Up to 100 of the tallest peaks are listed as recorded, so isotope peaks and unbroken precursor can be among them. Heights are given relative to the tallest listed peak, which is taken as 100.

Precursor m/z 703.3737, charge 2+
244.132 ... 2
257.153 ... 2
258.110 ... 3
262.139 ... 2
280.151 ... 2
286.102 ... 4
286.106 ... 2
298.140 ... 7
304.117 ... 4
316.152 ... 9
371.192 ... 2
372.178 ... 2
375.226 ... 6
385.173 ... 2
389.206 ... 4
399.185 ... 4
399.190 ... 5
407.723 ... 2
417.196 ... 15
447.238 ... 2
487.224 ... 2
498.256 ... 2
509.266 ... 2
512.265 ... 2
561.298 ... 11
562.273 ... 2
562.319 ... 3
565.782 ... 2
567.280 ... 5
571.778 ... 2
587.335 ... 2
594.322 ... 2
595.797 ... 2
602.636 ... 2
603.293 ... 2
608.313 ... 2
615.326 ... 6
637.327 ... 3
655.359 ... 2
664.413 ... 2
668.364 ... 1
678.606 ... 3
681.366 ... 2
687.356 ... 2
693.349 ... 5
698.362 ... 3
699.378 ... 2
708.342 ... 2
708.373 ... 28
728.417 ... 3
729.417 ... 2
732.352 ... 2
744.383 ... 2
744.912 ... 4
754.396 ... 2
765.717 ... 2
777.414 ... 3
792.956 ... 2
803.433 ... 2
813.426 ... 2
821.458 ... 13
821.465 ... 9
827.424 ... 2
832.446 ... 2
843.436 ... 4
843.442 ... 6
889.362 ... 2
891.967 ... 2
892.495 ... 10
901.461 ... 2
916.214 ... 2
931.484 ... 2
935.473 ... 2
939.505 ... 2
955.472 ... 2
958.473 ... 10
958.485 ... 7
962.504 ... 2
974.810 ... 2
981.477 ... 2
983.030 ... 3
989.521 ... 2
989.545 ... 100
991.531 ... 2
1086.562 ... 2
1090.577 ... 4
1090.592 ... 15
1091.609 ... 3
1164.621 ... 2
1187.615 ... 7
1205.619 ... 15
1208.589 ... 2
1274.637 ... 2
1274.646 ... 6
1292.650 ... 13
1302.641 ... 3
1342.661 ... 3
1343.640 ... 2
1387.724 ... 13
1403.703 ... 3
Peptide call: LSDTPAIFWLDK 0.99
Mods: none; Elemental formula: C67H100N14O19; Calculated mass: 1404.7289 Da; Backbone bonds with an ion: 10 of 11; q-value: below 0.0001
Peaks accounted for: y(2) 262.139, y(3) 375.226, y(4) 561.298, y(5) 708.373, y(6) 821.458, y(7) 892.495, y(8) 989.545, y(9) 1090.592, y(10) 1205.619, y(11) 1292.650, b(3) 316.152, b(4) 417.196, b(7) 698.362, y(2)-H2O 244.132, y(6)-H2O 803.433, y(10)-H2O 1187.615, y(11)-H2O 1274.637, b(3)-H2O 298.140, b(4)-H2O 399.185, b(6)-H2O 567.280, b(8)-H2O 827.424, a(4) 389.206, int(DTPA) 385.173, int(IFW) 447.238, int(PAIFW) 615.326, int(PAIFWL) 728.417, int(PAIFWL)+i 729.417

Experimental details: Sample species: Chryseobacterium nematophagum. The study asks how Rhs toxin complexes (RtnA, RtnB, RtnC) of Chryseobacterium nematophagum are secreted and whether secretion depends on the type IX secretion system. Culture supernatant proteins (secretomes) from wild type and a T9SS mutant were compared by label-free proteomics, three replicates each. The sample: material: culture supernatant (secreted proteins); time: overnight culture; extract: TCA precipitation. Proteins were digested with trypsin. Recorded on timsTOF HT.